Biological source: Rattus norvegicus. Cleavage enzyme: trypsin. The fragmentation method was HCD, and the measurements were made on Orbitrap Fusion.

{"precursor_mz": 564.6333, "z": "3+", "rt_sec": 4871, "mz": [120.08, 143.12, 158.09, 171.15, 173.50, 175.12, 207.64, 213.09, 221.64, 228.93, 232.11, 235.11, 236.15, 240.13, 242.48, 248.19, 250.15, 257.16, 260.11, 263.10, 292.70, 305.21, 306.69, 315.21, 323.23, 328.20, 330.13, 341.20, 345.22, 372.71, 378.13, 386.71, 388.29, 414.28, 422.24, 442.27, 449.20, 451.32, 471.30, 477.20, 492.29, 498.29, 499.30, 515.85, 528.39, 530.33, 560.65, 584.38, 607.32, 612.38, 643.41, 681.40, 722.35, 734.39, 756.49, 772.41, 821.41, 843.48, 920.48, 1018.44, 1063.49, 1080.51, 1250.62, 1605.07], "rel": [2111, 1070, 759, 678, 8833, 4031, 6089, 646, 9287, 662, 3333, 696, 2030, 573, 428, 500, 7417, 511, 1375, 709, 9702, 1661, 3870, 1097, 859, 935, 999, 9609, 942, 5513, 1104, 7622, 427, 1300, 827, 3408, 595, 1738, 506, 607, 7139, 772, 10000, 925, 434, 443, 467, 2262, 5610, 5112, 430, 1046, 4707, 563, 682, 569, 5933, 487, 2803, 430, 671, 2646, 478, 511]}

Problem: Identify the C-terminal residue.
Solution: Arginine [R].

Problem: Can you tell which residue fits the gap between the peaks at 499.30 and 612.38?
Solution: A residue mass of 113.08, that of leucine or isoleucine (L/I), matches the observed gap of 113.08.

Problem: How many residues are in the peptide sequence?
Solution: A total of 12 residues.

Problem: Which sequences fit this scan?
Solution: (+304.21)-HGIC(+57.02)VVDDFLGR
ID confidence: 0.99

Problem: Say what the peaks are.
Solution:
120.08  imm(F)
158.09  y1-NH3+
175.12  y1+
221.64  b1++
232.11  int C(+57.02)V-CO
235.11  int DF-CO
250.15  b2++
260.11  int C(+57.02)V
263.10  int DF
305.21  cleaved tag
306.69  b3++
328.20  y3-NH3+
330.13  int VDD
345.22  y3+
378.13  int DDF
386.71  b4++
414.28  a1+
442.27  b1+
471.30  a2+
477.20  int VDDF
492.29  y4+
499.30  b2+
584.38  a3+
607.32  y5+
612.38  b3+
722.35  y6+
772.41  b4+
821.41  y7+
920.48  y8+
1063.49  y9-NH3+
1080.51  y9+
1250.62  y11+